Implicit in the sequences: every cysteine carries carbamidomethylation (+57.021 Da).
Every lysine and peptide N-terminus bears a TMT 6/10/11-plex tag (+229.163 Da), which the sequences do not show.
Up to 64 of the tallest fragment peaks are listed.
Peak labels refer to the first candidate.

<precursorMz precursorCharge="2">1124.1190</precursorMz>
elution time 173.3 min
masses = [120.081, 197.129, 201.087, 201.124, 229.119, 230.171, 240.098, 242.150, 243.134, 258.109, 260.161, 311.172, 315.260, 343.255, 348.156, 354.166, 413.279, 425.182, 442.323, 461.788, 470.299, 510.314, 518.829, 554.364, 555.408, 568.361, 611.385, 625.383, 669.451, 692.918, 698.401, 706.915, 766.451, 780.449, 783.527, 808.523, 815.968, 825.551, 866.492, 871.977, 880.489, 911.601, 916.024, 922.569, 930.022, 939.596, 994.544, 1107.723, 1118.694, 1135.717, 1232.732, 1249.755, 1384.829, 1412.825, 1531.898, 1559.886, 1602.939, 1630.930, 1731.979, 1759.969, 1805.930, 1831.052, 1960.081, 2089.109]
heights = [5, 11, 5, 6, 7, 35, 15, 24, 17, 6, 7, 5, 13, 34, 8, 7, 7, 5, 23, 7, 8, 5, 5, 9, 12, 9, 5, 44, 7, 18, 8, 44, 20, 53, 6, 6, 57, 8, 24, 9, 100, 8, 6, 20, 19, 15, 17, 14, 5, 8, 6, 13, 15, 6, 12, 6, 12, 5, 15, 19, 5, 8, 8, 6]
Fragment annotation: y2 (260.161); y15 (1805.930); b1 (343.255); b2 (442.323); b3 (555.408); b4 (669.451); b5 (825.551); b6 (939.596); b8 (1135.717); b8++ (568.361); b9 (1249.755); b9++ (625.383); b10 (1412.825); b10++ (706.915); b11 (1559.886); b11++ (780.449); b12 (1630.930); b12++ (815.968); b13 (1759.969); b13++ (880.489); b14++ (930.022); b15++ (994.544); y2-H2O (242.150); y2-NH3 (243.134); b5-NH3 (808.523); b6-NH3 (922.569); b8-NH3 (1118.694); b9-NH3 (1232.732); b10-NH3++ (698.401); b13-NH3++ (871.977); a1 (315.260); a6 (911.601); a8 (1107.723); a10 (1384.829); a11 (1531.898); a12 (1602.939); a13 (1731.979); internal PV (197.129); internal AE (201.087); internal EV-CO (201.124); internal EV (229.119); internal EQ-H2O (240.098); internal EQ (258.109); internal NPV (311.172); internal FAE (348.156); internal NYF (425.182); imm. F (120.081); cleaved tag (230.171)
Peptide matches:
1. LVLNRNPVNYFAEVEQI (more likely than not)
2. LVLNRNPVNYFAEVEQL (less likely)
Mass alone cannot separate the I and L versions.

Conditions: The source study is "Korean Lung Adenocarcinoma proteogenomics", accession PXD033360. organism=Homo sapiens. Proteins were digested with trypsin. For these measurements the instrument was Q Exactive and fragmentation was done by HCD.